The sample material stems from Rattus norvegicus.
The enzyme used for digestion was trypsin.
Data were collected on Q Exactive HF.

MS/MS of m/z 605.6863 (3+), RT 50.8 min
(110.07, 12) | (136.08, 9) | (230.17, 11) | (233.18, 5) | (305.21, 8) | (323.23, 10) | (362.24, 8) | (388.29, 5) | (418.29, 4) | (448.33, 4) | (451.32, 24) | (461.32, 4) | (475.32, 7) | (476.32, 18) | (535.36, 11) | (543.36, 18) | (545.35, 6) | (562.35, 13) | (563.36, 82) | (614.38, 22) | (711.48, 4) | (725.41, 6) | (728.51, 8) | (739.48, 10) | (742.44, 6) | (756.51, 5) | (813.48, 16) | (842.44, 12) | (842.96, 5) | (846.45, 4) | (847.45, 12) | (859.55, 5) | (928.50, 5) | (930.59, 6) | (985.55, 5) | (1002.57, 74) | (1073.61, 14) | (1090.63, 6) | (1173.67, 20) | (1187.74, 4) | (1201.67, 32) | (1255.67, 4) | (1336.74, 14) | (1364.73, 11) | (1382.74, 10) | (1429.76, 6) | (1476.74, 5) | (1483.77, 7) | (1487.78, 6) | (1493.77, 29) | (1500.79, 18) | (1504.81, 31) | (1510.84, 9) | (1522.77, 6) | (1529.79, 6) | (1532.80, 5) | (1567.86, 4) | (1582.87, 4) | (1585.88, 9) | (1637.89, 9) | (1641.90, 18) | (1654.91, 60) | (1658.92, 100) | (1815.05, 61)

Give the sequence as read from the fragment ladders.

At charge 3+, a precursor m/z of 605.6863 gives a neutral mass of 1814.037 Da.

Starting from water plus a proton (19.018), the y series reads from the C-terminus:
y1 451.32: +432.30 = K(+304.21)
y2 614.38: +163.06 = Y
y3 742.44: +128.06 = Q
y4 813.48: +71.04 = A
y5 928.50: +115.02 = D
y? 1255.67: +327.17 = an unresolved gap
Last y -> MH+ (whole peptide): 559.37 = a gap that could be R + V, after taking off the terminal +304.21

b fragments, read from the N-terminus, starting with one proton (1.007):
b1 461.32: +460.31 = R with the terminal +304.21
b? 756.51: +295.19 = an unresolved gap
b? 1002.57: +246.06 = a gap that could be D + M
b? 1073.61: +71.04 = A
b? 1201.67: +128.06 = Q
b? 1364.73: +163.06 = Y
From the last b ion up to MH+ less water: 432.30 = K(+304.21)

b 461.32 plus y 1255.67 differs from the neutral mass plus two protons by 99.06 = V
b 756.51 plus y 1255.67 differs from the neutral mass plus two protons by 196.13 = a gap that could be P + V
b 756.51 plus y 928.50 differs from the neutral mass plus two protons by 131.04 = M

These steps get as far as [TMTpro]-RV[196.13 Da]MDAQYK[TMTpro], leaving the gaps open.

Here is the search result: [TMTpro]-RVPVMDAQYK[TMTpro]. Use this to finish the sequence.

PV accounts for the 196.13 gap (calc. 196.121).
Calculated mass 1814.037 Da; observed 1814.037 Da.

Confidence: 99%
Marked peaks: y1 = 451.32, y2 = 614.38, y3 = 742.44, y4 = 813.48, y5 = 928.50, y8 = 1255.67, b1 = 461.32, b4 = 756.51, b6 = 1002.57, b7 = 1073.61, b8 = 1201.67, b9 = 1364.73, y3-NH3 = 725.41, y9-H2O = 1336.74, b2-NH3 = 543.36, b4-NH3 = 739.48, b6-NH3 = 985.55, a4 = 728.51, a8 = 1173.67, precursor = 1815.05, immonium Y = 136.08, intact tag = 305.21